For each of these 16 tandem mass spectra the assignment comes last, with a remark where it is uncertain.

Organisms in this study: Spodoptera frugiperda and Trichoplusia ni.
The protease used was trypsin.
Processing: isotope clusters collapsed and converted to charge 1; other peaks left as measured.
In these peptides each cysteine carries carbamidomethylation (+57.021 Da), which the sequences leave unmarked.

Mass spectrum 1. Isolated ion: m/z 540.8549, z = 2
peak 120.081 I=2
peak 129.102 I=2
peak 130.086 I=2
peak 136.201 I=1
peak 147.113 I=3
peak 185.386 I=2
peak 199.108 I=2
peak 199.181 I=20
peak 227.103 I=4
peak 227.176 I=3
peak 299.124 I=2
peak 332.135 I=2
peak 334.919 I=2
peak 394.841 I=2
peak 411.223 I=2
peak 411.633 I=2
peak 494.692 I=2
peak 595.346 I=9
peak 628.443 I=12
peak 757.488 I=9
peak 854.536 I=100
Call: LLPELALALK
Probability: 90%
Peak annotations: {"y8": 854.536, "a2": 199.181, "y6": 628.443, "internal-PELALA": 595.346, "y7": 757.488, "internal-PE": 227.103, "b2": 227.176, "y1": 147.113, "internal-PE-CO": 199.108, "internal-PELA": 411.223, "y1-NH3": 130.086, "y1-H2O": 129.102}

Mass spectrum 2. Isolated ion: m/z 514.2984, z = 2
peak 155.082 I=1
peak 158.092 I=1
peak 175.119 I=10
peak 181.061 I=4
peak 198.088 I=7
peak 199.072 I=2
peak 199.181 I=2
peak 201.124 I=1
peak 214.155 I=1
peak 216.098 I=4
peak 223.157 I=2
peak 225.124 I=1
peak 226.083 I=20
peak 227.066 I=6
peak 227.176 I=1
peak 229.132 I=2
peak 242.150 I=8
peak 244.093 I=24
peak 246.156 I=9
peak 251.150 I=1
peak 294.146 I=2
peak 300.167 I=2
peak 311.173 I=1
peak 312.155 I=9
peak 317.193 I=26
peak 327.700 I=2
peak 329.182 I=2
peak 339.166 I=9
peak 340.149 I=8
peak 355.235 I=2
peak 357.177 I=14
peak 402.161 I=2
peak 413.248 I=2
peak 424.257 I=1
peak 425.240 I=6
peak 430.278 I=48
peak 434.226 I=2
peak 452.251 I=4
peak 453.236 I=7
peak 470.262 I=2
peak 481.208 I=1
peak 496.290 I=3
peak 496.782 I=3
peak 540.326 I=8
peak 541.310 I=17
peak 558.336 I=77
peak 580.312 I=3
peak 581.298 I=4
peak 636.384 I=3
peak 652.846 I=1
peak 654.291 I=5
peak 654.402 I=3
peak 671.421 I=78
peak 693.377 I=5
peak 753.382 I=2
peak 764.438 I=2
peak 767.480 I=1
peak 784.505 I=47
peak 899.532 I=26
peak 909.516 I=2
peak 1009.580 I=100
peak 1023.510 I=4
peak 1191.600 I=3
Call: QDILQLAAR
Probability: 99%
Peak annotations: {"y6": 671.421, "y5": 558.336, "y4": 430.278, "y7": 784.505, "y3": 317.193, "y8": 899.532, "b2": 244.093, "b2-H2O": 226.083, "y5-NH3": 541.310, "b3": 357.177, "y1": 175.119, "b3-H2O": 339.166, "y2": 246.156, "b3-NH3": 340.149, "internal-LQ": 242.150, "b4-NH3": 453.236, "b2-NH3": 227.066, "a2": 216.098, "b5-NH3": 581.298, "b4-H2O": 452.251, "b5-H2O": 580.312, "b4": 470.262, "y3-NH3": 300.167, "internal-ILQ": 355.235, "y2-NH3": 229.132, "a3": 329.182, "internal-IL-CO": 199.181, "b7-H2O": 764.438, "y6-NH3++": 327.700, "y4-NH3": 413.248, "y1-NH3": 158.092, "y7-NH3": 767.480, "internal-IL": 227.176, "internal-LQ-CO": 214.155}

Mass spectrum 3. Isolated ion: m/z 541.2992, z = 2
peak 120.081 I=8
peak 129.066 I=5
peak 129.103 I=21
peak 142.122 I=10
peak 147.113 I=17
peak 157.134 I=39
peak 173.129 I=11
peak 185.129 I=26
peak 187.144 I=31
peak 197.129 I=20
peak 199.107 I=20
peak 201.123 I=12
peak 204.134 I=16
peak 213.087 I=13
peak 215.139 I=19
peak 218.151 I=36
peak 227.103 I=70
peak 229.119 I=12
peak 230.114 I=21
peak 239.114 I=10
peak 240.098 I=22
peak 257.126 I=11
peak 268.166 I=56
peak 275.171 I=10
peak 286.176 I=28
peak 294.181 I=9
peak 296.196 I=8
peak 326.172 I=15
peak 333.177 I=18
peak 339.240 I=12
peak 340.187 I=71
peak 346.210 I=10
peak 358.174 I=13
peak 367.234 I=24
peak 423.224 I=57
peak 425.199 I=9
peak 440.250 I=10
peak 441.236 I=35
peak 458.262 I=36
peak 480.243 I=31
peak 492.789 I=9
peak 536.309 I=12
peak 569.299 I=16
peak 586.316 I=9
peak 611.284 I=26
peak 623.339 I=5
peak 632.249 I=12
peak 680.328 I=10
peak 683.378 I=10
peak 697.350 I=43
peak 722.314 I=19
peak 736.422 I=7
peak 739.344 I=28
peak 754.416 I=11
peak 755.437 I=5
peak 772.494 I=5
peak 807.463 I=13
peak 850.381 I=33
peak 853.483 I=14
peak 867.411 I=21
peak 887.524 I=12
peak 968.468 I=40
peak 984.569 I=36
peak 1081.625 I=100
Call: LDVAFLEFK
Probability: 90%
Peak annotations: {"y3": 423.224, "y1-H2O": 129.103, "y1": 147.113, "y7": 853.483, "y4": 536.309, "b2": 229.119, "a2": 201.123, "y6": 754.416, "y5": 683.378, "y2": 294.181, "imm. F": 120.081}

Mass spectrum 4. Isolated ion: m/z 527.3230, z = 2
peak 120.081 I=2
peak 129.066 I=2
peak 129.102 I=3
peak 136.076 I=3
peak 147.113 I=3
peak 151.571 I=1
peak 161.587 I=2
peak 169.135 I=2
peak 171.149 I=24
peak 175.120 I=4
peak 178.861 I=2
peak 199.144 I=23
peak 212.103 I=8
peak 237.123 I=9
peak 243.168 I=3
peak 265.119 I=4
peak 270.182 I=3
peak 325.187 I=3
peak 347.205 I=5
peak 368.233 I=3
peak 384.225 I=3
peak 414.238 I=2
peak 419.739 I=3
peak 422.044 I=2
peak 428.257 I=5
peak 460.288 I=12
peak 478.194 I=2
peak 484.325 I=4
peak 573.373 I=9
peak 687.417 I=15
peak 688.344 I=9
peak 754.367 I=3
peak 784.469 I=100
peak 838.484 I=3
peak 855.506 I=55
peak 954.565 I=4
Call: VVAPNIITAR
Probability: 99%
Peak annotations: {"y7": 784.469, "y8": 855.506, "a2": 171.149, "b2": 199.144, "y6": 687.417, "y4": 460.288, "y5": 573.373, "internal-PN": 212.103, "y8++": 428.257, "y3": 347.205, "y1": 175.120, "y8-NH3++": 419.739, "internal-PNI": 325.187, "b3": 270.182, "y7-NH3++": 384.225, "y8-NH3": 838.484}

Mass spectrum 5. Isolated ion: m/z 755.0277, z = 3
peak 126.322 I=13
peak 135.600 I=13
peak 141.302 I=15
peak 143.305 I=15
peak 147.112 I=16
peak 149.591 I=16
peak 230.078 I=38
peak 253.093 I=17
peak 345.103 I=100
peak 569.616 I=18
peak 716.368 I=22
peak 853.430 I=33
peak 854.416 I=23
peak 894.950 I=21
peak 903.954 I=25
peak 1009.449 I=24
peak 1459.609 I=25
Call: NDDIVDHISNTSVHNQNNVK
Probability: 90%
Peak annotations: {"b3": 345.103, "b2": 230.078, "y7": 853.430, "b9": 1009.449, "y6": 716.368, "internal-DH": 253.093, "y1": 147.112}

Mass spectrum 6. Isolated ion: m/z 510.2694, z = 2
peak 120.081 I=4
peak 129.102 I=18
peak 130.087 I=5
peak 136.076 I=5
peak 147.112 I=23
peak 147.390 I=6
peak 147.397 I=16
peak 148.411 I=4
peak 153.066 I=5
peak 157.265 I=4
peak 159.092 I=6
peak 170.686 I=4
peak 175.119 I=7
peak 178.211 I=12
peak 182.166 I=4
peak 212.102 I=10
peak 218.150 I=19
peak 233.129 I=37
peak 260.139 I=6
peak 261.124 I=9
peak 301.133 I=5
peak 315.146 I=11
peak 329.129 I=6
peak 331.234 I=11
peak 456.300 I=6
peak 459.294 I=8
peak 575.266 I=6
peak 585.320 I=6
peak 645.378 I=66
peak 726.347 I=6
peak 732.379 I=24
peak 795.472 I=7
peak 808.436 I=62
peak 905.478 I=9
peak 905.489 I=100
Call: GGPYWQIAK
Probability: 99%
Peak annotations: {"y7": 905.489, "y5": 645.378, "y6": 808.436, "internal-PY-CO": 233.129, "y1": 147.112, "y2": 218.150, "y1-H2O": 129.102, "internal-WQ": 315.146, "y3": 331.234, "b3": 212.102, "internal-PY": 261.124, "y4": 459.294, "imm. W": 159.092, "internal-PYWQ": 575.266, "y1-NH3": 130.087, "imm. Y": 136.076}

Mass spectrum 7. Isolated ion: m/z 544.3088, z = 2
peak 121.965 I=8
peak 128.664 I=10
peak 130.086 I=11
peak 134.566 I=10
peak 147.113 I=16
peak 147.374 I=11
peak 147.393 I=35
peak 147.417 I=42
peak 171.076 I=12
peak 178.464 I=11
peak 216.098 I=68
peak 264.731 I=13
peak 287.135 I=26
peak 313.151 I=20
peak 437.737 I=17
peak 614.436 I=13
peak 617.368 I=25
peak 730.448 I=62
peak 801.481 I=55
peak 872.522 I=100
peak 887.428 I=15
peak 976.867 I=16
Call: TNAAIDNLKK
Probability: 99%
Peak annotations: {"y8": 872.522, "b2": 216.098, "y6": 730.448, "y7": 801.481, "b3": 287.135, "y5": 617.368, "y1": 147.113, "y1-NH3": 130.086}

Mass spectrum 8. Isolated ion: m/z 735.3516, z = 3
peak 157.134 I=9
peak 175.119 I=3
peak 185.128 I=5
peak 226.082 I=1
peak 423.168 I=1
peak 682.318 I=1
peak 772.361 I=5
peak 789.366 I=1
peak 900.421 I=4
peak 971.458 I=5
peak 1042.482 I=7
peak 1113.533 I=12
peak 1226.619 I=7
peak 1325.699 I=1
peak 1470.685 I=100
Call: AIENQCYVIAAAQSGTHNEK
Probability: 90%
Peak annotations: {"y11": 1113.533, "a2": 157.134, "y12": 1226.619, "y9": 971.458, "b2": 185.128, "y7": 772.361, "y8": 900.421, "internal-CYV": 423.168}

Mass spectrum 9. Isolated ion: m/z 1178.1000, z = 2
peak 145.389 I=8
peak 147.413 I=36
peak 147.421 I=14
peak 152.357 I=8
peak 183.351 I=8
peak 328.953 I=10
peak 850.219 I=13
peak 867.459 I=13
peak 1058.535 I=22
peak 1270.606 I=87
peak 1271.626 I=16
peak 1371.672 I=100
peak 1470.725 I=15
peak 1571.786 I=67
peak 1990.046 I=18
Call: LALNDSAVTVTPDSSPALGQGWR
Probability: 60%
Runners-up: something else (40%)
Peak annotations: {"y13": 1371.672, "y12": 1270.606, "y15": 1571.786, "y10": 1058.535, "y14": 1470.725, "b9-H2O": 867.459}

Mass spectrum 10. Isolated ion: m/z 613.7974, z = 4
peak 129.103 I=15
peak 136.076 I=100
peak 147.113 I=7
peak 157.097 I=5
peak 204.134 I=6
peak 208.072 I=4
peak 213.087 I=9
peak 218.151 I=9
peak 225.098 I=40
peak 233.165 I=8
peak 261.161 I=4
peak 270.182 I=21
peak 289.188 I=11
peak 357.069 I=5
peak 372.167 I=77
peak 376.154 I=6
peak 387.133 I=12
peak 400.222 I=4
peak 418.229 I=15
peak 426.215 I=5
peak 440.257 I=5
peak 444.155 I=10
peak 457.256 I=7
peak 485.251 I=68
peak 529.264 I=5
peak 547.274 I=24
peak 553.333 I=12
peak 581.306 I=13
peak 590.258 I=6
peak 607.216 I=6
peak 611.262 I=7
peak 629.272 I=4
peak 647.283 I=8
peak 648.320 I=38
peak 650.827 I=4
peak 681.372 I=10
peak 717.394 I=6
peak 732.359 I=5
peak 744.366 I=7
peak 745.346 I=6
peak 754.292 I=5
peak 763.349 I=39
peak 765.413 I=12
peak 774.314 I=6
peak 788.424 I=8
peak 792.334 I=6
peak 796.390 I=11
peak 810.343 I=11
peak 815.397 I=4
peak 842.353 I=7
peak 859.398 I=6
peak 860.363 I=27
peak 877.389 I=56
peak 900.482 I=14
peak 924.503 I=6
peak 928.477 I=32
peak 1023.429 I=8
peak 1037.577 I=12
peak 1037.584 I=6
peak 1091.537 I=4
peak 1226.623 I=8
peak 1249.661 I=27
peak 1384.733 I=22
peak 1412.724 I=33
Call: SHFIPVDKLPDYYNDTEEAAK
Probability: 99%
Peak annotations: {"imm. Y": 136.076, "b3": 372.167, "b4": 485.251, "y8": 877.389, "b2": 225.098, "y7": 763.349, "y6": 648.320, "b12": 1412.724, "b11": 1249.661, "y8-NH3": 860.363, "y5": 547.274, "a12": 1384.733, "y1-H2O": 129.103, "y4": 418.229, "b9": 1037.577, "internal-PVDKL": 553.333, "y3": 289.188, "b6": 681.372, "internal-PD": 213.087, "y2": 218.151, "internal-FI-CO": 233.165, "y9-NH3": 1023.429, "y1": 147.113, "a4": 457.256, "b8": 924.503, "internal-PDY": 376.154, "y5-H2O": 529.264, "y4-H2O": 400.222, "internal-FI": 261.161}

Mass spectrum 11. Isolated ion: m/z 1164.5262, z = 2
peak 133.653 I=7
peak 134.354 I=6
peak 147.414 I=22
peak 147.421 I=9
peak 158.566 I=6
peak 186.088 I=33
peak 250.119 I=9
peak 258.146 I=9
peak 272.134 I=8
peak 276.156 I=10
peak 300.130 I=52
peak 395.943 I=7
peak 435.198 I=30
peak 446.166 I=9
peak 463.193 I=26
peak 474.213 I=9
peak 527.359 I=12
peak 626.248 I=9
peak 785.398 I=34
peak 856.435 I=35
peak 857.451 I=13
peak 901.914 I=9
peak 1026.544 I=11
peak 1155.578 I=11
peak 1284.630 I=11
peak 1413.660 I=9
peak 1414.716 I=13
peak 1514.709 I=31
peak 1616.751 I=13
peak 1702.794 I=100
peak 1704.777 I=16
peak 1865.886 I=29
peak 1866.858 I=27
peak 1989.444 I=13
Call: ANNYYSTTEEEAVAHMAAVEK
Probability: 99%
Peak annotations: {"y16": 1702.794, "b3": 300.130, "y8": 856.435, "y7": 785.398, "b2": 186.088, "y14": 1514.709, "a4": 435.198, "y17": 1865.886, "b4": 463.193, "y12": 1284.630, "y10": 1026.544, "y11": 1155.578, "y2": 276.156, "b5": 626.248, "y13": 1413.660, "b4-NH3": 446.166, "y2-H2O": 258.146, "a3": 272.134}

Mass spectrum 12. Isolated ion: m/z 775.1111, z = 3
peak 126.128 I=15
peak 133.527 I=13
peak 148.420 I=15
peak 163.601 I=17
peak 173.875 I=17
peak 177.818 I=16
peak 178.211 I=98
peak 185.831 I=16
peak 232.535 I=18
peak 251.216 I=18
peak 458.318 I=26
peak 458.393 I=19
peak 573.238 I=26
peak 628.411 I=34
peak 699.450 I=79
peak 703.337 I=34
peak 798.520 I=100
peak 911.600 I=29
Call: SM[Oxidation]AGNIIPAIATANAIVAGLAVLR
Probability: 60%
Runners-up: something else (40%)
Peak annotations: {"y8": 798.520, "y7": 699.450, "y6": 628.411, "b7": 703.337, "y9": 911.600, "b6-NH3": 573.238}

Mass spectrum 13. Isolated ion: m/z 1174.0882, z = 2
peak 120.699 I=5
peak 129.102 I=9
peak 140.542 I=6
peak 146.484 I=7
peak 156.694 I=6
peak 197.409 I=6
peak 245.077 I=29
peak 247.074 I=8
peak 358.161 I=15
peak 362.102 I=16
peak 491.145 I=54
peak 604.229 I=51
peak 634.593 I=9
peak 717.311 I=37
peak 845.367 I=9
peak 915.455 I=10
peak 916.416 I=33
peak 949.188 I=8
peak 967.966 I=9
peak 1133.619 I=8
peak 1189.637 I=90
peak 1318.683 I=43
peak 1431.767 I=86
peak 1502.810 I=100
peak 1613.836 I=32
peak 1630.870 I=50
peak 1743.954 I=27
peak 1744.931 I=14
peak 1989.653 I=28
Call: DMDELLQALEGAQSESELLKK
Probability: 90%
Peak annotations: {"y14": 1502.810, "y11": 1189.637, "y13": 1431.767, "b4": 491.145, "b5": 604.229, "y15": 1630.870, "y12": 1318.683, "b6": 717.311, "b8": 916.416, "y15-NH3": 1613.836, "internal-DE": 245.077, "y16": 1743.954, "b3": 362.102, "internal-DEL": 358.161, "b7": 845.367, "y1-H2O": 129.102, "b2": 247.074}

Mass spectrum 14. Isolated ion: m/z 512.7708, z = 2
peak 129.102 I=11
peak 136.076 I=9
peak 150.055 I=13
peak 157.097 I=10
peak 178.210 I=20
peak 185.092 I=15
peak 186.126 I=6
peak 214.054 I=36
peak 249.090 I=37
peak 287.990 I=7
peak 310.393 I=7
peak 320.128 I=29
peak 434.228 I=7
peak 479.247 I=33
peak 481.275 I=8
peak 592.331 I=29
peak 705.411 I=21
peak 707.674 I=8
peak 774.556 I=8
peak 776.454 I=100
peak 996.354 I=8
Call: TM[Oxidation]ALIGSSTK
Probability: 90%
Peak annotations: {"y8": 776.454, "b2": 249.090, "y5": 479.247, "b3": 320.128, "y6": 592.331, "y7": 705.411, "b2-CH4SO": 185.092, "y1-H2O": 129.102}

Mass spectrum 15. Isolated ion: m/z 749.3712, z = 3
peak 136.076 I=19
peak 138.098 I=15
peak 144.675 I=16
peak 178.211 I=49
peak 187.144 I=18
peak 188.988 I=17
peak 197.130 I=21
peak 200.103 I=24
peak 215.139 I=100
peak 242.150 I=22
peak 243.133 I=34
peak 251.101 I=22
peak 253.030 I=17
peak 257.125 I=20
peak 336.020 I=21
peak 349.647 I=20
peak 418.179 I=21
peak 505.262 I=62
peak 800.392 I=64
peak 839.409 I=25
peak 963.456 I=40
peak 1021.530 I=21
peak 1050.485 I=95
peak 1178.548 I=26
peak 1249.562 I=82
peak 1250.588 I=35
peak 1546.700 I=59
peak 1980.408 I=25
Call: ELAQQIQSVAQSYSAHGCIR
Probability: 90%
Peak annotations: {"a2": 215.139, "y9": 1050.485, "y11": 1249.562, "y7": 800.392, "y4": 505.262, "y14-NH3": 1546.700, "y8": 963.456, "b2": 243.133, "y10": 1178.548, "internal-AQ": 200.103, "internal-QI": 242.150, "internal-QQ": 257.125, "imm. Y": 136.076}

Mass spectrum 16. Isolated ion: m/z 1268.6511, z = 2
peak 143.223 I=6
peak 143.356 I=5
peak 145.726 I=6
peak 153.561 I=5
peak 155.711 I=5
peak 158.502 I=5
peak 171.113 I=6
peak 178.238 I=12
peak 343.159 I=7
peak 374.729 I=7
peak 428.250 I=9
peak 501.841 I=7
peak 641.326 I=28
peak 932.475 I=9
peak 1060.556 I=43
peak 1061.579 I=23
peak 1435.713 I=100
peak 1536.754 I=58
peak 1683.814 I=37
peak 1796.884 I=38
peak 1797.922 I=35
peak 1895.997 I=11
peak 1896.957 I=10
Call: VAGDLGQVLFTPYDIRDEESIAK
Probability: 85%
Runners-up: VAGDLGQVLFTPYDLRDEESIAK (5%)
The sequence fits with Ile and with Leu.
Peak annotations (top candidate): {"y12": 1435.713, "y13": 1536.754, "y9": 1060.556, "y15": 1796.884, "y14": 1683.814, "b7": 641.326, "y16": 1895.997, "b4": 343.159, "b2": 171.113}